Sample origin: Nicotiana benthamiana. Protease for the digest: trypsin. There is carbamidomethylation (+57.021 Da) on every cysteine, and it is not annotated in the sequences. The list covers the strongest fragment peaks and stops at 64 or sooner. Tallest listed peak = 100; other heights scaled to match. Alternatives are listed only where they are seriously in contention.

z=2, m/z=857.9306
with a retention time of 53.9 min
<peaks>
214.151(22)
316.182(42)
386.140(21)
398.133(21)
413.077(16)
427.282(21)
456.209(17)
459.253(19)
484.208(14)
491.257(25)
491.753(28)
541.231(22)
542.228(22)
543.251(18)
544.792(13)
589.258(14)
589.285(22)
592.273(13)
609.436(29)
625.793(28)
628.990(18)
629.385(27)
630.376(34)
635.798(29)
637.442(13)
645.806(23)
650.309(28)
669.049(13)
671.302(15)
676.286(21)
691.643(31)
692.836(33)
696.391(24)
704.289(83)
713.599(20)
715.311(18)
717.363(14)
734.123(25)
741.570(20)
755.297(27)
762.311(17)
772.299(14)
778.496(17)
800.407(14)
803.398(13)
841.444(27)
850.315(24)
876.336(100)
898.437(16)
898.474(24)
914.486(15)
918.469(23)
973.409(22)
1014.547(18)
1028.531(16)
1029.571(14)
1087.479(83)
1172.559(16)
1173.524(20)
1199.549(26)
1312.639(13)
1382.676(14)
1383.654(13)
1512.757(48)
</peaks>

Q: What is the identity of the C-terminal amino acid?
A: Serine, written S.

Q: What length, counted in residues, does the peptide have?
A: A total of 17 residues.

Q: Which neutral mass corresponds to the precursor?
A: Applying (m/z − 1.00728) × 2 yields 1713.847 Da.

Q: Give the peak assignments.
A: 876.336 [b9], 704.289 [b7], 1512.757 [b15], 316.182 [y3], 629.385 [y6], 1199.549 [b12], 973.409 [b10], 541.231 [b6], 456.209 [a5], 589.258 [int. PVGYGD], 484.208 [b5]

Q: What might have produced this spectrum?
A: {"DGDPVGYGDPLISILPS": "near certain"}